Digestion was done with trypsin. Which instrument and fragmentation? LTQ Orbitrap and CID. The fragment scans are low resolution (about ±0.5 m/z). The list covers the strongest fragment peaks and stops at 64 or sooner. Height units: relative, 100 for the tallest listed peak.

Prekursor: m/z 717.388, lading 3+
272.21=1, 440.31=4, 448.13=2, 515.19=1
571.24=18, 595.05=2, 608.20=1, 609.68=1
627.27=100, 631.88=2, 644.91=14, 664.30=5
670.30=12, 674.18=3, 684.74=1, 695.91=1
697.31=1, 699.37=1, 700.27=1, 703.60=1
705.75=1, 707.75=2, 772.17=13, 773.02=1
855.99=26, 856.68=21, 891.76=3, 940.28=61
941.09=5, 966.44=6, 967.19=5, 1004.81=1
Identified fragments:
* 674.18 = y12++
* 772.17 = y14++
* 891.76 = y17++
* 595.05 = y17+++
* 627.27 = y18+++
* 670.30 = y19+++
* 571.24 = y16+++ or b12-H2O++
* 855.99 = b17++ or y16++
* 940.28 = y18++ or b19++
Call: AAEPAPAPVQARPQQPTPAPR
How sure: 99%
Modifications: none | Chemical formula: C94H152N30O28 | Explained intensity: 75% | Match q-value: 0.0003 | Residues the ladder does not order: A5-A7, P8-V9, Q10-R21